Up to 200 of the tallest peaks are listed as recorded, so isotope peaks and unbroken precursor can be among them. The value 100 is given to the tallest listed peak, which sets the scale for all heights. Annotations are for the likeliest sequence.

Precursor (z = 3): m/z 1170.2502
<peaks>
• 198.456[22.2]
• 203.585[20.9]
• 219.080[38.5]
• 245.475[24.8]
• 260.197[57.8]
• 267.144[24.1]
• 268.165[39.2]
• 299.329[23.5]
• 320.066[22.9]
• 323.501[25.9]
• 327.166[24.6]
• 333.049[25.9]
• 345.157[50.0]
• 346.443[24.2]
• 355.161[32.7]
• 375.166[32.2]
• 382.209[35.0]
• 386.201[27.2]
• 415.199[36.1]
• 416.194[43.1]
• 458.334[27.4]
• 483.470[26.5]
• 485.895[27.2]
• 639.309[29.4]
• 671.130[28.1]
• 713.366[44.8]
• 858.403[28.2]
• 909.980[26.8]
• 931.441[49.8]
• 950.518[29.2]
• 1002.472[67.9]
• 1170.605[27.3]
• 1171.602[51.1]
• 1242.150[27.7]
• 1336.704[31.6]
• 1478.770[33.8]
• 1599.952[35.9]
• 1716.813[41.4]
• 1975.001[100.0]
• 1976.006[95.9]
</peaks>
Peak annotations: 1975.001 = y19, 1976.006 = y19 isotope, 260.197 = y2, 268.165 = int(PAV), 415.199 = int(PAVM(+15.99)), 1478.770 = y13, 355.161 = int(PAGE), 1336.704 = y11, 950.518 = y8, 458.334 = y4, 327.166 = int(SAAP)
Assignment: FGVSAAPAVM(+15.99)AGAVM(+15.99)AAPAGEAAAAEEKTEFDVVLK
Estimated probability: 60%
Observed mass: 3507.729 Da

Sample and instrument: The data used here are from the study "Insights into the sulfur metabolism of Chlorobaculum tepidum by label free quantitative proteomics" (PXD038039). The sample under study is from Chlorobaculum tepidum TLS. The sample: material: whole cell lysate; time: 40 hours post incubation. The proteins were cleaved with trypsin. The fragmentation method was HCD.